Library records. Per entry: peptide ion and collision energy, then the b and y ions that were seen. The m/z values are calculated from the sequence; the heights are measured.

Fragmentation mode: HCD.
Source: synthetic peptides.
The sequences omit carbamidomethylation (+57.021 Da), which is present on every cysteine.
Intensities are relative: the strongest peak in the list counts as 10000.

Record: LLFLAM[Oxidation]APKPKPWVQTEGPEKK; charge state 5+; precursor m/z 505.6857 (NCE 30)
147.113, 1602 <y1>
227.175, 3513 <b2>
251.155, 538 <y4^2>
275.208, 1381 <y2>
279.666, 781 <y5^2>
374.244, 353 <b3>
501.296, 599 <b9^2>
501.303, 599 <y4>
508.275, 303 <y9^2>
549.823, 501 <b10^2>
558.325, 2433 <y5>
583.661, 476 <y15^3>
607.340, 1041 <y16^3>
649.841, 1037 <y11^2>
656.352, 1620 <y17^3>
680.031, 10000 <y18^3>
687.367, 670 <y6>
717.726, 5723 <y19^3>
762.414, 1069 <y13^2>
766.749, 1176 <y20^3>
788.415, 1776 <y7>
874.988, 1337 <y15^2>
910.507, 618 <y16^2>
916.473, 750 <y8>
1015.542, 439 <y9>

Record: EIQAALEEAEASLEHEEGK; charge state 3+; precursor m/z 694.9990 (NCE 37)
147.113, 3472 <y1>
204.134, 4995 <y2>
243.134, 8931 <b2>
333.177, 3237 <y3>
371.193, 2382 <b3>
462.219, 4167 <y4>
464.722, 988 <y8^2>
500.241, 1669 <y9^2>
513.267, 1107 <b5>
564.762, 928 <y10^2>
599.278, 10000 <y5>
600.281, 3555 <y11^2>
664.802, 1304 <y12^2>
728.321, 4429 <y6>
729.323, 2737 <y13^2>
821.384, 814 <y15^2>
841.405, 3479 <y7>
928.437, 7764 <y8>
999.474, 7563 <y9>
1128.517, 4912 <y10>
1199.554, 5244 <y11>
1328.596, 3335 <y12>
1457.639, 2070 <y13>

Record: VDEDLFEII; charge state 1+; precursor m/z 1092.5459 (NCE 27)
215.103, 1176 <b2>
245.186, 1317 <y2>
344.145, 1201 <b3>
459.172, 4333 <b4>
572.256, 2810 <b5>
719.325, 5601 <b6>
848.367, 10000 <b7>
961.451, 2544 <b8>

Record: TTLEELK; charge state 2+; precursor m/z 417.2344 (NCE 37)
147.113, 10000 <y1>
203.103, 2852 <b2>
260.197, 9585 <y2>
316.187, 1121 <b3>
389.239, 2922 <y3>
518.282, 5684 <y4>
631.366, 7031 <y5>
732.414, 1333 <y6>

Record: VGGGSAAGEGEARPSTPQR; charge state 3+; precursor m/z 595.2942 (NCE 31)
157.097, 1072 <b2>
175.119, 244 <y1>
214.119, 388 <b3>
271.140, 253 <b4>
358.172, 154 <b5>
429.209, 224 <b6>
456.754, 740 <y8^2>
500.246, 187 <b7>
521.275, 124 <y9^2>
549.786, 1072 <y10^2>
614.307, 489 <y11^2>
642.818, 5239 <y12^2>
678.337, 5933 <y13^2>
685.363, 334 <y6>
713.855, 4019 <y14^2>
757.371, 1853 <y15^2>
785.882, 1583 <y16^2>
805.382, 160 <b18^2>
814.393, 4497 <y17^2>
842.904, 10000 <y18^2>
872.374, 176 <b11>

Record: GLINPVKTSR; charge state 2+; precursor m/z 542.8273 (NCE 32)
171.113, 1221 <b2>
175.119, 659 <y1>
262.151, 236 <y2>
284.197, 1608 <b3>
295.685, 55 <y5^2>
344.211, 2686 <y6^2>
363.199, 907 <y3>
398.240, 440 <b4>
401.233, 2788 <y7^2>
457.775, 1659 <y8^2>
491.294, 1265 <y4>
495.293, 74 <b5>
514.317, 291 <y9^2>
590.362, 750 <y5>
594.361, 56 <b6>
687.415, 10000 <y6>
801.458, 5552 <y7>
823.504, 51 <b8>
914.542, 1241 <y8>

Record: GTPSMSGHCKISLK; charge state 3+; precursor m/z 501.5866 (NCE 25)
147.113, 227 <y1>
159.076, 1400 <b2>
260.197, 50 <y2>
343.161, 23 <b4>
347.229, 121 <y3>
374.723, 88 <y6^2>
443.252, 28 <y7^2>
460.313, 73 <y4>
471.763, 105 <y8^2>
515.279, 334 <y9^2>
580.799, 852 <y10^2>
588.408, 59 <y5>
624.315, 1698 <y11^2>
672.842, 10000 <y12^2>
748.439, 119 <y6>
942.519, 51 <y8>
1029.551, 65 <y9>
1160.591, 16 <y10>

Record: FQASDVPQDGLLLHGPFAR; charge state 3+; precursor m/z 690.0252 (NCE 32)
175.119, 929 <y1>
276.134, 5312 <b2>
342.682, 328 <y6^2>
347.171, 1087 <b3>
399.224, 178 <y7^2>
434.203, 93 <b4>
455.767, 123 <y8^2>
490.277, 566 <y4>
540.819, 735 <y10^2>
547.299, 2976 <y5>
549.230, 119 <b5>
598.333, 403 <y11^2>
648.299, 111 <b6>
662.362, 602 <y12^2>
684.358, 3306 <y6>
710.888, 10000 <y13^2>
760.423, 1389 <y14^2>
797.442, 1875 <y7>
817.936, 181 <y15^2>
861.452, 1105 <y16^2>
873.410, 169 <b8>
896.971, 2145 <y17^2>
910.526, 1215 <y8>
947.478, 458 <b18^2>
1080.631, 1245 <y10>
1195.658, 1194 <y11>
1323.717, 186 <y12>
1420.770, 1765 <y13>

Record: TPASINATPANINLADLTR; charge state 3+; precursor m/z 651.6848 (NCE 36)
175.119, 2925 <y1>
199.108, 1141 <b2>
270.145, 1362 <b3>
276.167, 942 <y2>
357.177, 1532 <b4>
389.251, 6572 <y3>
504.278, 2920 <y4>
575.315, 7568 <y5>
584.304, 1162 <b6>
688.399, 5210 <y6>
802.442, 10000 <y7>
915.526, 1732 <y8>
1029.569, 1794 <y9>
1100.606, 2284 <y10>

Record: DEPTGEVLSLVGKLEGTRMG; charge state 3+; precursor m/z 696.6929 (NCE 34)
245.077, 4644 <b2>
342.130, 308 <b3>
363.181, 426 <y3>
446.239, 1215 <y8^2>
464.229, 342 <y4>
474.750, 1839 <y9^2>
521.250, 3631 <y5>
524.284, 1576 <y10^2>
580.826, 752 <y11^2>
624.342, 3790 <y12^2>
650.293, 4182 <y6>
680.884, 4555 <y13^2>
730.419, 3582 <y14^2>
763.377, 5396 <y7>
794.940, 1868 <y15^2>
823.451, 10000 <y16^2>
873.975, 9716 <y17^2>
891.472, 1624 <y8>
922.501, 7935 <y18^2>
948.493, 7876 <y9>
1047.562, 3796 <y10>
1160.646, 1381 <y11>
1247.678, 3021 <y12>
1360.762, 1092 <y13>

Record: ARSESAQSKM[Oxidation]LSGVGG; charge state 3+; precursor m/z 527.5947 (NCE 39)
133.061, 10000 <y2>
228.146, 398 <b2>
232.129, 438 <y3>
301.648, 349 <b6^2>
315.178, 173 <b3>
365.678, 168 <b7^2>
409.194, 214 <b8^2>
444.220, 1621 <b4>
473.241, 356 <b9^2>
531.252, 1945 <b5>
546.759, 712 <b10^2>
602.289, 3337 <b6>
603.301, 1036 <b11^2>
646.817, 220 <b12^2>
675.328, 736 <b13^2>
730.348, 4644 <b7>
817.380, 2489 <b8>
945.475, 2810 <b9>
1092.510, 191 <b10>

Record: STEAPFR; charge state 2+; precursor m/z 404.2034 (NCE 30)
175.119, 1661 <y1>
189.087, 2280 <b2>
245.642, 42 <y4^2>
318.130, 532 <b3>
322.187, 479 <y2>
360.687, 60 <y6^2>
389.167, 67 <b4>
419.240, 5679 <y3>
490.277, 7207 <y4>
619.320, 10000 <y5>
720.367, 459 <y6>

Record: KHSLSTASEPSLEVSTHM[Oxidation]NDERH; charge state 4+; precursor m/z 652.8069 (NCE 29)
156.077, 10000 <y1>
186.087, 205 <y4^3>
266.161, 429 <b2>
312.178, 187 <y2>
353.193, 274 <b3>
363.201, 515 <b7^2>
406.717, 553 <b8^2>
409.167, 226 <y6^2>
441.220, 2004 <y3>
471.238, 624 <b9^2>
477.696, 448 <y7^2>
495.225, 289 <y12^3>
528.220, 271 <y8^2>
553.309, 271 <b5>
556.247, 287 <y4>
556.586, 2988 <y14^3>
571.736, 983 <y9^2>
621.270, 1746 <y10^2>
670.290, 750 <y5>
685.791, 1432 <y11^2>
725.394, 866 <b7>
742.333, 1216 <y12^2>
766.350, 635 <b21^3>
785.849, 1921 <y13^2>
812.426, 688 <b8>
817.326, 509 <y6>
834.376, 3616 <y14^2>
941.469, 1877 <b9>
954.385, 416 <y7>
1142.464, 924 <y9>